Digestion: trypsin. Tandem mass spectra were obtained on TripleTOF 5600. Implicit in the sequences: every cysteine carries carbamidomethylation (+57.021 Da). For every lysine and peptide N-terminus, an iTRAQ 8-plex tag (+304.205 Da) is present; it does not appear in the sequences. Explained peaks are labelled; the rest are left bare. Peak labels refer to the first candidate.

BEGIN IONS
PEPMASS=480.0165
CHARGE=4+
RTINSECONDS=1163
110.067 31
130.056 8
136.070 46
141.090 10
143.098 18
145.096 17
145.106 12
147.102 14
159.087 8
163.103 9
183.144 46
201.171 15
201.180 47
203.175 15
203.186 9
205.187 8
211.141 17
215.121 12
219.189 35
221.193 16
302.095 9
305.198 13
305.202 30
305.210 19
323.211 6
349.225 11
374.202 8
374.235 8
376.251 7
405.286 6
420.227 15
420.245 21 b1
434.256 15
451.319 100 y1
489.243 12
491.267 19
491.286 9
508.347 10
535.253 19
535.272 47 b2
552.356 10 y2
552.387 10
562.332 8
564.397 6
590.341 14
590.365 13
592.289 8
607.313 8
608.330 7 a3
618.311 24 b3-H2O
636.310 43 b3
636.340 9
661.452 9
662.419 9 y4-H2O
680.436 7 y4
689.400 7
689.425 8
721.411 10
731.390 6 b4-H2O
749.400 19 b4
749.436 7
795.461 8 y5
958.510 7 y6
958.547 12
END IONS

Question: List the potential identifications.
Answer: {"DDTLPLYDGATK": "99%"}